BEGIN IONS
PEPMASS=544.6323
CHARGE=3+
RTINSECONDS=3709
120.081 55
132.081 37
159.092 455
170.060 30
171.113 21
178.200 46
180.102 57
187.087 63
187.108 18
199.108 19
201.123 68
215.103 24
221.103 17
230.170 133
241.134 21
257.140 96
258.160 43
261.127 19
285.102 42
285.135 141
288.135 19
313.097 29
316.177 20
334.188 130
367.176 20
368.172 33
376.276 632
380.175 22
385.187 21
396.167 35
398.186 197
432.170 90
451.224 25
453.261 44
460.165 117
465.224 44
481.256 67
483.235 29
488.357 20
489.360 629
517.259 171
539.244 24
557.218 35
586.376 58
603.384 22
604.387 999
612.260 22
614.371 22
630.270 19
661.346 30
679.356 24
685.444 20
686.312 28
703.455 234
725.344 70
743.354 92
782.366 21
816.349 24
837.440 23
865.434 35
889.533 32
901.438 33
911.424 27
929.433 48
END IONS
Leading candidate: IM[+15.9949]HFPTWVDLK[+229.1629] [firm]
Modified residues: oxidation on M2 and a TMT 6/10/11-plex tag on K11; Share of listed intensity explained: 80%; Cleavages seen: 7 of 10; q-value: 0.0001; Taxon: Mus musculus; Measured neutral mass: 1630.875 Da; Stretches of unproven order: I1-M2, F4-T6
Assignments: 120.081 [Imm-F] | 159.092 [Imm-W] | 171.113 [internal PT-CO] | 187.108 [internal VD-CO] | 199.108 [internal PT] | 215.103 [internal VD] | 230.170 [tag ion] | 257.140 [internal HF-CO] | 261.127 [b2] | 285.102 [internal M[+15.9949]H] | 285.135 [internal HF] | 288.135 [internal TW] | 334.188 [b3-CH4SO] | 367.176 [internal PTW-H2O] | 376.276 [y1] | 380.175 [b3-H2O] | 385.187 [internal PTW] | 398.186 [b3] | 432.170 [internal M[+15.9949]HF] | 465.224 [b7++] | 481.256 [b4-CH4SO] | 483.235 [internal HFPT] | 489.360 [y2] | 586.376 [y3-H2O] | 604.387 [y3] | 679.356 [b6-CH4SO] | 685.444 [y4-H2O] | 703.455 [y4] | 725.344 [b6-H2O] | 743.354 [b6] | 865.434 [b7-CH4SO] | 889.533 [y5] | 901.438 [a7] | 911.424 [b7-H2O] | 929.433 [b7]

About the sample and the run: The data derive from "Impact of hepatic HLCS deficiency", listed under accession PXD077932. Sample: Mus musculus. Conditions of this sample: run type: fraction series; material: liver; genotype: Hlcs floxed; time: 24 h fasted; tmt mix: eGFP-injected control and iCre-injected Hlcs liver knockout; fraction: 7. Proteins were digested with trypsin. Setup: Orbitrap Fusion Lumos, HCD.